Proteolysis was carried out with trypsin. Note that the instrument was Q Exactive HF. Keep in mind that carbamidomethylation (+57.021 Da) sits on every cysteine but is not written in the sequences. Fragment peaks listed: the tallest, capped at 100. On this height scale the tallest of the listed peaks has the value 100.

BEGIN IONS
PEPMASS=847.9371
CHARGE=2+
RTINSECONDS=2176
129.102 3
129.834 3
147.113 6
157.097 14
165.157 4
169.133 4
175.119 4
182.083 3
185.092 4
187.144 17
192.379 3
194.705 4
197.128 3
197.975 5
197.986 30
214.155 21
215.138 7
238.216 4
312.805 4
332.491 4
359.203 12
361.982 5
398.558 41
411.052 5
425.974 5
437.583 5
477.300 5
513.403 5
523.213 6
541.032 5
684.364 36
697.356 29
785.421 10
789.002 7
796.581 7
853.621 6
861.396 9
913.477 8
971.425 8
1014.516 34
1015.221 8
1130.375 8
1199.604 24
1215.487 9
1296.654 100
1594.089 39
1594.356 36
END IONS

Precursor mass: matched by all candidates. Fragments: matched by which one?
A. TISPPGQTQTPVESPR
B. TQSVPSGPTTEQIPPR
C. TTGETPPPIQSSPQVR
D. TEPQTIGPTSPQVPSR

The answer is TISPPGQTQTPVESPR, option A. Matched ions (b and y): 10 for A, 1 for B, 1 for C and 3 for D.

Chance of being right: 99%
Marked peaks:
157.097	int SP-CO
175.119	y1
185.092	int SP
187.144	a2
197.128	b2-H2O
215.138	b2
359.203	y3
684.364	y6
697.356	y13(2+)
785.421	y7
913.477	y8
1014.516	y9
1199.604	y11
1296.654	y12